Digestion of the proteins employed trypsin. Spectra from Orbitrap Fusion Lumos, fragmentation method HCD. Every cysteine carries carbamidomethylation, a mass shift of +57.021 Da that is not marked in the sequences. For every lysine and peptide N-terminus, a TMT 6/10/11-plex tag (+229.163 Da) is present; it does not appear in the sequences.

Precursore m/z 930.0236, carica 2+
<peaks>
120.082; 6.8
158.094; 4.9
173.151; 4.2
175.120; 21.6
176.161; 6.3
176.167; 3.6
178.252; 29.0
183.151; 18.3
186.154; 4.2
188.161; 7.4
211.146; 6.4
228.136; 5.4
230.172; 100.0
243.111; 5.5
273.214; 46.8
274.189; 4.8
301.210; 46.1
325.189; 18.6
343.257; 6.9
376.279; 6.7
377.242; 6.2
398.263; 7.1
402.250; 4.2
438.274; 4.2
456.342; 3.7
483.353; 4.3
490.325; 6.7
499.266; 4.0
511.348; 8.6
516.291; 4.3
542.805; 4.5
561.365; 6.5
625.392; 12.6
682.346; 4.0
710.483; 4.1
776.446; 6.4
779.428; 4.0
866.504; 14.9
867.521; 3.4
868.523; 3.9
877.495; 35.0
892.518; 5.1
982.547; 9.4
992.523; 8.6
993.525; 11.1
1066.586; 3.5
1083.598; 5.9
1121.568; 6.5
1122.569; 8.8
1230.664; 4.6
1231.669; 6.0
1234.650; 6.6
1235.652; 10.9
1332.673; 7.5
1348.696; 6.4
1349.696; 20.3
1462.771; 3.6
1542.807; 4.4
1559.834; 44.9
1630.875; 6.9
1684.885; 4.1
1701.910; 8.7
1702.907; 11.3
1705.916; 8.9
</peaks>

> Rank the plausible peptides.
APINLQ[+0.9840]DTFLNQVR
Posterior probability: 0.99

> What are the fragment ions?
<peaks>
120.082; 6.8 F immonium
158.094; 4.9 y1-NH3
173.151; 4.2 none
175.120; 21.6 y1
176.161; 6.3 none
176.167; 3.6 none
178.252; 29.0 none
183.151; 18.3 none
186.154; 4.2 none
188.161; 7.4 none
211.146; 6.4 none
228.136; 5.4 none
230.172; 100.0 tag ion
243.111; 5.5 none
273.214; 46.8 a1
274.189; 4.8 y2
301.210; 46.1 b1
325.189; 18.6 internal PIN
343.257; 6.9 none
376.279; 6.7 none
377.242; 6.2 none
398.263; 7.1 b2
402.250; 4.2 y3
438.274; 4.2 internal PINL
456.342; 3.7 none
483.353; 4.3 a3
490.325; 6.7 none
499.266; 4.0 y4-NH3
511.348; 8.6 b3
516.291; 4.3 y4
542.805; 4.5 none
561.365; 6.5 none
625.392; 12.6 b4
682.346; 4.0 internal PINLQ[+0.9840]D
710.483; 4.1 none
776.446; 6.4 y6
779.428; 4.0 none
866.504; 14.9 none
867.521; 3.4 b6
868.523; 3.9 none
877.495; 35.0 y7
892.518; 5.1 none
982.547; 9.4 b7
992.523; 8.6 y8
993.525; 11.1 none
1066.586; 3.5 none
1083.598; 5.9 b8
1121.568; 6.5 y9
1122.569; 8.8 y9 iso1
1230.664; 4.6 b9
1231.669; 6.0 b9 iso1
1234.650; 6.6 y10
1235.652; 10.9 none
1332.673; 7.5 none
1348.696; 6.4 y11
1349.696; 20.3 none
1462.771; 3.6 none
1542.807; 4.4 none
1559.834; 44.9 none
1630.875; 6.9 none
1684.885; 4.1 none
1701.910; 8.7 none
1702.907; 11.3 none
1705.916; 8.9 none
</peaks>

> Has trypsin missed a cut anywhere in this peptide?
No missed sites.

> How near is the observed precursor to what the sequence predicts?
With a calculated m/z of 930.0149, the error comes to +9.4 ppm.